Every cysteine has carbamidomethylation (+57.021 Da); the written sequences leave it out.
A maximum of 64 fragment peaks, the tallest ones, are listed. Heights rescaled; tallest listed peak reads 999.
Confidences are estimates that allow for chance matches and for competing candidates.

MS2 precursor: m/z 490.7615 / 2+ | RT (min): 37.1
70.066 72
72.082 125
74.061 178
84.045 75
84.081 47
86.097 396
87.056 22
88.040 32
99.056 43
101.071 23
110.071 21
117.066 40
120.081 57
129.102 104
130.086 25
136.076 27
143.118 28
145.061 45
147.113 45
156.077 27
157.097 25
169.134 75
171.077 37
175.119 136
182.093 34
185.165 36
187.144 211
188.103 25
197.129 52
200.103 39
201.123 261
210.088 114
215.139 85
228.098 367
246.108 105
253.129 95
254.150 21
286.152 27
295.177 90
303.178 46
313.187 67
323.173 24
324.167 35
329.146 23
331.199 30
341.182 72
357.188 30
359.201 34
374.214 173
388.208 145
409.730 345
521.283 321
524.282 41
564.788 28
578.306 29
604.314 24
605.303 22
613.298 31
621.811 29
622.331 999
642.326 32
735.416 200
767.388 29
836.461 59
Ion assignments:
y1	175.119
y2	303.178
y3	374.214
y4	521.283
y5	622.331
y6	735.416
y7	836.461
b2	145.061
b3	246.108
y2-NH3	286.152
y3-NH3	357.188
y5-NH3	605.303
y7-H2O^2	409.730
b3-H2O	228.098
b4-H2O	341.182
a2	117.066
internal-TI-CO	187.144
internal-TI-H2O	197.129
internal-AQ	200.103
internal-TI	215.139
immonium T	74.061
immonium Q-NH3	84.045
immonium L/I	86.097
immonium Q	101.071
immonium F	120.081
Proposed peptides:
- GSTITFAQR, near certain, 99%
Mods: none
Calculated mass: 979.5087 Da
Backbone bonds with an ion: 7 of 8
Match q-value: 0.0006

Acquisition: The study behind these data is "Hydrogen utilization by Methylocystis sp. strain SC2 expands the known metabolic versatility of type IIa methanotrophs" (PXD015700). Source organism: Methylocystis hydrogenophila. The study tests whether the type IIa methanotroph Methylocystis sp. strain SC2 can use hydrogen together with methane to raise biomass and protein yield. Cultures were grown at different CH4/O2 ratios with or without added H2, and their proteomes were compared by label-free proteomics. Sample conditions: strain: SC2; material: cells. Enzyme used for proteolysis: trypsin. Instrument: Q Exactive.